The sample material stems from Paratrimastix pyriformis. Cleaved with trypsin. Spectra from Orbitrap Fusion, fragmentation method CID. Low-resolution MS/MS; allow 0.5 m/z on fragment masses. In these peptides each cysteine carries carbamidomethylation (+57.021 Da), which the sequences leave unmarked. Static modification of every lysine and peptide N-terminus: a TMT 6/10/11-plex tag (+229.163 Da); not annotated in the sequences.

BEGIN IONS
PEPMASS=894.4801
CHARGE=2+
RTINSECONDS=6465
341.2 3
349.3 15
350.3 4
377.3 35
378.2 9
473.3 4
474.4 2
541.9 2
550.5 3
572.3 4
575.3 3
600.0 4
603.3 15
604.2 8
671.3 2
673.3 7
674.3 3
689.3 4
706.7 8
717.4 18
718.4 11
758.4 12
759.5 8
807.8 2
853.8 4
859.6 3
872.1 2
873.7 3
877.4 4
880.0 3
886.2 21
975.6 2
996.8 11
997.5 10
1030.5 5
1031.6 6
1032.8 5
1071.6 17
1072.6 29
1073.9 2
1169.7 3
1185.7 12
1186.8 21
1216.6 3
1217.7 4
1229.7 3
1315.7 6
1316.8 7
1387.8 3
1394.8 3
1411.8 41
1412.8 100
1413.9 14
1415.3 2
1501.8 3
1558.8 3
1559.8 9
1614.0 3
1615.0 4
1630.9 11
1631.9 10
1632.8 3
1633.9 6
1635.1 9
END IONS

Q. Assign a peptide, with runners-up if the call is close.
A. FPENPSESVVANLR
Chance of being right: 0.99

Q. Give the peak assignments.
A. 1411.8 -> y13; 377.3 -> b1; 886.2 -> parent-NH3++; 717.4 -> b4; 1071.6 -> y10; 349.3 -> a1; 603.3 -> b3; 758.4 -> y7; 1185.7 -> y11; 718.4 -> b4 iso1; 378.2 -> b1 iso1; 706.7 -> y13++; 604.2 -> b3 iso1; 759.5 -> y7 iso1; 1315.7 -> b10; 1030.5 -> b7; 473.3 -> y4; 572.3 -> y5; 689.3 -> a4; 1216.6 -> b9; 575.3 -> a3; 1614.0 -> b13; 671.3 -> y6

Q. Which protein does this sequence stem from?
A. NAD P-binding protein (PAPYR_527, A0ABQ8UTU0), residues 277 to 290.

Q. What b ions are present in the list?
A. b1, b3, b4, b7, b9, b10 and b13.

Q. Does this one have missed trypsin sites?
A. No missed cleavages.

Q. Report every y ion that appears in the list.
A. y4, y5, y6, y7, y10, y11 and y13.